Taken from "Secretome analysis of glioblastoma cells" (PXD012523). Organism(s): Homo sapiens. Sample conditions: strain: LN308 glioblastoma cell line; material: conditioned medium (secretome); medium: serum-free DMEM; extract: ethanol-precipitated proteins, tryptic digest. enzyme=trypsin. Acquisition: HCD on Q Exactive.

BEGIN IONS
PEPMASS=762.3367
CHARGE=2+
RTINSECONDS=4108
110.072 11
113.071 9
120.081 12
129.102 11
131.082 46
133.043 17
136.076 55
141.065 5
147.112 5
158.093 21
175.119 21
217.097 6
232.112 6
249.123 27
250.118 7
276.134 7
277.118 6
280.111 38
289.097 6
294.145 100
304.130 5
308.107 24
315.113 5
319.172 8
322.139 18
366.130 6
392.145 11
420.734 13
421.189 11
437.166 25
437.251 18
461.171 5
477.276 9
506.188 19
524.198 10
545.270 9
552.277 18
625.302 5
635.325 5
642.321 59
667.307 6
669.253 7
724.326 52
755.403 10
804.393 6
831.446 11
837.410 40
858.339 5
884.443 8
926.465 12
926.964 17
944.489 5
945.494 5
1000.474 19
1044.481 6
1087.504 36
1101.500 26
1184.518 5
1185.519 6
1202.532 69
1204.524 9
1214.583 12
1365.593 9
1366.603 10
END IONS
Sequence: (cam)-TYDSYLGDDYVR
Confidence: 70%
Annotation:
y1: 175.12
y3: 437.25
y4: 552.28
y5: 667.31
y6: 724.33
y7: 837.41
y8: 1000.47
y9: 1087.50
y10: 1202.53
y11: 1365.59
b2: 322.14
b3: 437.17
b4: 524.20
y1-NH3: 158.09
y10-H2O: 1184.52
b2-H2O: 304.13
b4-H2O: 506.19
b5-H2O: 669.25
a1: 131.08
a2: 294.15
YDS internal: 366.13
immonium Y: 136.08
y10-H2O iso1: 1185.52
y11 iso1: 1366.60